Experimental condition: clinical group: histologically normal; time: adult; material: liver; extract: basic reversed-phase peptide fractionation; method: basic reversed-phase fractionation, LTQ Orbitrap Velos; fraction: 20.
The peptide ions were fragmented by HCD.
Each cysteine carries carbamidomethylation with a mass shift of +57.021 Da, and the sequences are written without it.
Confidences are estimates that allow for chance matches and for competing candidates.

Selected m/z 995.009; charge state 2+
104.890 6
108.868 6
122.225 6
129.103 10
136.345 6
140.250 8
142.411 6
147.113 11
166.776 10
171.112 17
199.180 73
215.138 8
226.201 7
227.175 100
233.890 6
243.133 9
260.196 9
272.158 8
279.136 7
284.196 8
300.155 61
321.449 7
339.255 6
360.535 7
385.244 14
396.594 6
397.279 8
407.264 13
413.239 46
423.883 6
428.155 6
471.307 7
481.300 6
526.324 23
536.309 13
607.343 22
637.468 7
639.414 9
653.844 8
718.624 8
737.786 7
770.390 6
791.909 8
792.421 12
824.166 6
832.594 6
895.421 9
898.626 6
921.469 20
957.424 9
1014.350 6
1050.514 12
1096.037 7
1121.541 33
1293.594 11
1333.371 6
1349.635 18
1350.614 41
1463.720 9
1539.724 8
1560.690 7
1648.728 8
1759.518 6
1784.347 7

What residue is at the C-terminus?
Residue: lysine (K).

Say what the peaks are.
y1 +K 147.113
y2 +L 260.196
y3 +F 407.264
y4 +E 536.309
y5 +A 607.343
y7 +NA 792.421
y8 +E 921.469
y9 +E 1050.514
y10 +A 1121.541
y12 +GN(+0.98) 1293.594
y13 +G 1350.614
y14 +I 1463.720
b2 +IL 227.175
b4 +IG 397.279
b5 +E 526.324
b6 +I 639.414
y1-H2O 129.103
a2 199.180
int(IG) 171.112
int(EI-CO) 215.138
int(EI) 243.133
int(LIG) 284.196
int(IGE) 300.155
int(LIGE) 413.239

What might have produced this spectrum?
1. ILIGEIGGN(+0.98)AEENAAEFLK: 99%

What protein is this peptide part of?
Succinate--CoA ligase [ADP/GDP-forming] subunit alpha, mitochondrial (SUCLG1, P53597), residues 253 to 271.